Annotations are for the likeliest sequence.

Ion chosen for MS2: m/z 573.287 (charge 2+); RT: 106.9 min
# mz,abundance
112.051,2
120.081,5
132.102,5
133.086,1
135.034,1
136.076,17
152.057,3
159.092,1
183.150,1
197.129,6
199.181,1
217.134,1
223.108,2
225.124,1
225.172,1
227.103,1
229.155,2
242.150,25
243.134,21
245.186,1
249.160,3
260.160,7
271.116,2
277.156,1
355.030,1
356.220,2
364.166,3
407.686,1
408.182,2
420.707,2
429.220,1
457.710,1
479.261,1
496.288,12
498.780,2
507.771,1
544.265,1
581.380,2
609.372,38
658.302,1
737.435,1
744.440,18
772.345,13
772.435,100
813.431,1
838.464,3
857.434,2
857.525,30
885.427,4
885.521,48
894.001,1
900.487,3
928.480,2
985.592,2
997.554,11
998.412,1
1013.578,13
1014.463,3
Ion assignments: 132.102 -> y1 +L, 544.265 -> b4, 658.302 -> b5 +N, 772.345 -> b6 +N, 885.427 -> b7 +I, 1014.463 -> b8 +E, 243.134 -> y2-H2O, 356.220 -> y3-H2O, 183.150 -> a2, 857.434 -> a7, 159.092 -> imm(W)
Shortlist: {"LPWM(+15.99)NNIEL": "90%"}
Molecular formula: C52H80N12O15S | Share of listed intensity explained: 12% | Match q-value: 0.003 | Protein: Protein furry homolog-like (FRYL, O94915) | Position in protein: 1310-1318 | Observed mass: 1144.559 Da
Likely co-fragmented peptide: RLPEIYIQL (2+, m/z 572.84): 260.160 -> y2, 496.288 -> b4, 609.372 -> b5, 772.435 -> b6, 885.521 -> b7, 1013.578 -> b8

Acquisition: Source species: Homo sapiens. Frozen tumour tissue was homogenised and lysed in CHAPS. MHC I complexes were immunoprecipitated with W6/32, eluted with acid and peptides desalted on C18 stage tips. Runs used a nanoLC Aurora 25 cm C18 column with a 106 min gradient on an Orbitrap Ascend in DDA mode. Recorded for this sample: material: primary tumor tissue (rectum); clinical group: rectum adenocarcinoma; extract: HLA class I peptides (W6/32 immunoprecipitation). The peptides were analyzed without enzymatic digestion. Instrument | Orbitrap Ascend.